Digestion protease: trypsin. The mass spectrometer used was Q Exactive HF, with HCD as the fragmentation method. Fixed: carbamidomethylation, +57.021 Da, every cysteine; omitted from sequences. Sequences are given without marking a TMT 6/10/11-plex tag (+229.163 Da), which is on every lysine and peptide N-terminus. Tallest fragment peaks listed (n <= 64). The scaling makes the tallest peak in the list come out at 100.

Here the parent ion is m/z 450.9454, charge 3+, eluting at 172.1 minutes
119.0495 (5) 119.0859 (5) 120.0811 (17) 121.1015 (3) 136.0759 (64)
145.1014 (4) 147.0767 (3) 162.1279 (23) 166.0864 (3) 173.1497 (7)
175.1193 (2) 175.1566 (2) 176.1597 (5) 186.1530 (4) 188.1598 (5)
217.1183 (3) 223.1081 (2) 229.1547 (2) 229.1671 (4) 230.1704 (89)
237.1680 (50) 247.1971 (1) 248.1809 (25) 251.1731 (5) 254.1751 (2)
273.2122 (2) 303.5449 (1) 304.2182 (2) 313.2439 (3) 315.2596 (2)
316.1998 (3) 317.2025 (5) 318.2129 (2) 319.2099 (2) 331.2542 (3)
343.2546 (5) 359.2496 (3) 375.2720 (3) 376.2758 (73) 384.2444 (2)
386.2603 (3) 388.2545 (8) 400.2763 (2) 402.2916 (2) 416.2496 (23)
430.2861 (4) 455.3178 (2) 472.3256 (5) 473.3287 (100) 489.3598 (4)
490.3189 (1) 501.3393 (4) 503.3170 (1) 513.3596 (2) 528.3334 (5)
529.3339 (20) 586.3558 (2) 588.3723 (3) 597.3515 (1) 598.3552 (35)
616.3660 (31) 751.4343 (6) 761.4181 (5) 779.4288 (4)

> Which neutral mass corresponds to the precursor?
In daltons, 1349.814, from (m/z − 1.00728) × 3.

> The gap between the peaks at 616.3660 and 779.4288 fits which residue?
Spacing 163.0628 -> tyrosine (Y), residue mass 163.0633.

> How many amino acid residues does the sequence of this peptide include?
Residue count: 7.

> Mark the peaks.
y1 +K 376.2758; y2 +P 473.3287; y2(2+) 237.1680; b1 +W 416.2496; b2 +L 529.3339; b3 +S 616.3660; b4 +Y 779.4288; y1-NH3 359.2496; y2-H2O 455.3178; b3-H2O 598.3552; b4-H2O 761.4181; a1 388.2545; a2 501.3393; a3 588.3723; a4 751.4343; immonium Y 136.0759; whole tag 230.1704

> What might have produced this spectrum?
- WLSYVPK 0.98

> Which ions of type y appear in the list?
y1 and y2.

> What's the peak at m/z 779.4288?
Assignment for m/z 779.4288: b4, i.e. the first 4 residues (WLSY), charge 1+.

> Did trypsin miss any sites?
No missed cleavages.

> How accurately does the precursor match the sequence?
Theory gives m/z 450.9444; the error is then +2.3 ppm.